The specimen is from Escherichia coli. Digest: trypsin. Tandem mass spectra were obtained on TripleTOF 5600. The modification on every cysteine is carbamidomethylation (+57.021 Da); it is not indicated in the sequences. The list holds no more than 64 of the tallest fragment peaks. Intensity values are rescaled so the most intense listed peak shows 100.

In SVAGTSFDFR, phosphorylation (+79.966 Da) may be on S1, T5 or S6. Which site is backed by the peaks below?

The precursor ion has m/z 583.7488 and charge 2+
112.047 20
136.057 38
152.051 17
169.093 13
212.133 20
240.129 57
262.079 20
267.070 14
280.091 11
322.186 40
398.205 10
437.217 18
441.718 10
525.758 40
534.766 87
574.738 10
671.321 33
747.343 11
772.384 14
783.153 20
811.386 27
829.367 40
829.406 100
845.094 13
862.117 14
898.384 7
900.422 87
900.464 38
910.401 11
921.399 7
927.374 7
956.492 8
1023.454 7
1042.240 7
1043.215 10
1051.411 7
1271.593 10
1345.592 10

The peptide is S(ph)VAGTSFDFR, with the modification on S1. b2 at 267.070, y7 at 829.367 and y8 at 900.422: consistent with S1, not with T5. What is seen for y5 at 671.321, y7 at 829.367 and y8 at 900.422 fits S1 and does not fit S6.

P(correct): 99%
Fragment ions: 534.766 = precursor-98^2 | 900.422 = y8 | 322.186 = y2 | 829.367 = y7 | 671.321 = y5 | 811.386 = y7-18 | 437.217 = y3 | 267.070 = b2 | 747.343 = b8-98 | 398.205 = b5-98 | 441.718 = y8-18^2 | 574.738 = precursor-18^2